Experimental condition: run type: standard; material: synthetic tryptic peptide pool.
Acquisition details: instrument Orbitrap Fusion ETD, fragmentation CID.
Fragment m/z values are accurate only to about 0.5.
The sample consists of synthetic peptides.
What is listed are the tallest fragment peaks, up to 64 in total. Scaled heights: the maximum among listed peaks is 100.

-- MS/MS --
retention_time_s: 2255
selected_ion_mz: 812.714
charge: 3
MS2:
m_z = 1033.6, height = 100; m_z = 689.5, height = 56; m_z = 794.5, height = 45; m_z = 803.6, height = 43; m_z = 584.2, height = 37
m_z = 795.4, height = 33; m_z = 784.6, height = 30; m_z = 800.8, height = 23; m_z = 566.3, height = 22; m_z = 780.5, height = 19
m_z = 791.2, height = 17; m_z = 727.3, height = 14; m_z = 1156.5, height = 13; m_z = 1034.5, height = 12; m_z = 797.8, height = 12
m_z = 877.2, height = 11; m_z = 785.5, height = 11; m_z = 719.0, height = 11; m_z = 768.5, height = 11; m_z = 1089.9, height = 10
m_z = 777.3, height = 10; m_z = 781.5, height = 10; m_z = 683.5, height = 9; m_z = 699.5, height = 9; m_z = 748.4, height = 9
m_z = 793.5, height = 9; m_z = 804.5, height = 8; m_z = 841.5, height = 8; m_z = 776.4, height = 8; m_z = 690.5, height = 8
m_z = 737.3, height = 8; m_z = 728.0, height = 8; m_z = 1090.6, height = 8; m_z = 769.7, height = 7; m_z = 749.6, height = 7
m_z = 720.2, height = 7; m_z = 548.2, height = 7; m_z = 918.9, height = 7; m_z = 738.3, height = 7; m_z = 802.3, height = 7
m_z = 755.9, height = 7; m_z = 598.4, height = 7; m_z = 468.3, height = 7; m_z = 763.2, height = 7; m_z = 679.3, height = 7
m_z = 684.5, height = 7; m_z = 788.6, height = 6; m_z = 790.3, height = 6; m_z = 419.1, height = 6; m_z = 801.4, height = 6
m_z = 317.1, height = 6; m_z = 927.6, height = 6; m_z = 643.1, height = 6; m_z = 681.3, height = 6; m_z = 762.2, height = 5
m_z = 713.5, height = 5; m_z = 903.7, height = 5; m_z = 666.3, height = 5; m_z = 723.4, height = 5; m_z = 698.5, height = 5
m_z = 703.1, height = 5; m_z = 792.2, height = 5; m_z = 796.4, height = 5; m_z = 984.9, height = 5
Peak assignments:
1033.6,y19(2+)
689.5,y19(3+)
566.3,b5-17
791.2,y14(2+)
727.3,y20(3+) or a7
877.2,y16(2+)
719.0,y12(2+)
1089.9,y20(2+)
777.3,y7-18
841.5,y15(2+)
737.3,b7-18
468.3,b4
927.6,y17(2+)
666.3,b6-18
984.9,y18(2+)
Suggested sequence: EQIPDTATGSIFFPHC(+57.02)NSASTR
Confidence in the match: 90%
Mods: carbamidomethylation on C16 | Chemical formula: C104H158N30O36S | Theoretical neutral mass: 2435.1176 Da | Explained intensity: 35% | Cleavages seen: 8 of 21 | Measured neutral mass: 2435.120 Da | Order not shown by the fragments: E1-Q2, G9-S10, I11-R22